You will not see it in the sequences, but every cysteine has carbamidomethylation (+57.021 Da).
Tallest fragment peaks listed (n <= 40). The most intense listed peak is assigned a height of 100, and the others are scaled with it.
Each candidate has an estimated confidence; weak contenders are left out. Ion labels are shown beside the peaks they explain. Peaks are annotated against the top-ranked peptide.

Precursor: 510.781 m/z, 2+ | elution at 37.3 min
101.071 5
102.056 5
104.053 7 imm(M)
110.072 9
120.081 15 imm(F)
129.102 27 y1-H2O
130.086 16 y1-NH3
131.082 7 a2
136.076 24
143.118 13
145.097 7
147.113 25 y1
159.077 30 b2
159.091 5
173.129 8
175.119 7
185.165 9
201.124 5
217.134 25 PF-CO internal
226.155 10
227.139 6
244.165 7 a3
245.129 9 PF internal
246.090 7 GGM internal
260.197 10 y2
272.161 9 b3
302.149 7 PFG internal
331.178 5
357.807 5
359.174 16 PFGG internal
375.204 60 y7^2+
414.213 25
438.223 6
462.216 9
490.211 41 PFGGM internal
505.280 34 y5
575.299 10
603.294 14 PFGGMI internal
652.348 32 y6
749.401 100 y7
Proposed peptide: TGIPFGGMIK - firm, 99%
Mods: none | Calculated mass: 1019.5474 Da | Intensity explained: 74% | Cleavages seen: 6 of 9 | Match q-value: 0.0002 | Observed mass: 1019.547 Da | Order taken from the database: T1-G2, G6-M8

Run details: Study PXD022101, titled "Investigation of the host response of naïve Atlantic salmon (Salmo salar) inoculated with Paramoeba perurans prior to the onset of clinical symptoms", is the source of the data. Origin (species): Salmo salar. The enzyme used for digestion was trypsin. Instrument: Q Exactive (fragmentation by HCD).